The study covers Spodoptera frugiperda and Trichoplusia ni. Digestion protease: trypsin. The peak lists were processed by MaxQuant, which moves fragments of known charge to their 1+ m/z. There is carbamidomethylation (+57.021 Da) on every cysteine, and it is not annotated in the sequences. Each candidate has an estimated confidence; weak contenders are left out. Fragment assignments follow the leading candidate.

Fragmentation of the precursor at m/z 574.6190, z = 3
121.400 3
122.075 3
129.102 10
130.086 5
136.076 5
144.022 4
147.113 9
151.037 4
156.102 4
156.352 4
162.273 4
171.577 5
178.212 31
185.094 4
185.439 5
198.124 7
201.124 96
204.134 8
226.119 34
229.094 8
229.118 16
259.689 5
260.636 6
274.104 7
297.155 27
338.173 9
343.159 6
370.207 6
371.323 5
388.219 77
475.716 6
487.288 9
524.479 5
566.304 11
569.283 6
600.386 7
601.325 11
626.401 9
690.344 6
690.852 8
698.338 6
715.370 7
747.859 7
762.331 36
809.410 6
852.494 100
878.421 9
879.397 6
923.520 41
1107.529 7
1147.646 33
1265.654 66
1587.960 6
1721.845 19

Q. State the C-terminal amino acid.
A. Lysine, K.

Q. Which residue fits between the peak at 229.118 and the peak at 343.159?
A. The spacing comes out at 114.041. That corresponds to asparagine (N), residue mass 114.043.

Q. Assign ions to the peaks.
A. a2+ at 201.124, y4+ at 388.219, y11+ at 1265.654, precursor+ at 1721.845, b2+ at 229.118, y1-H2O+ at 129.102, y1+ at 147.113, y5+ at 487.288, y12++ iso1 at 690.852, y2+ at 204.134, y12++ at 690.344, y4-H2O+ at 370.207, b3+ at 343.159, y1-NH3+ at 130.086

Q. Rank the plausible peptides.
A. DLNNPM(ox)HHFLVPSGK, confident

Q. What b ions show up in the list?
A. b2 and b3.

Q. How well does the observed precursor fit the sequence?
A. That is an error of -0.2 ppm, since the calculated m/z is 574.6191.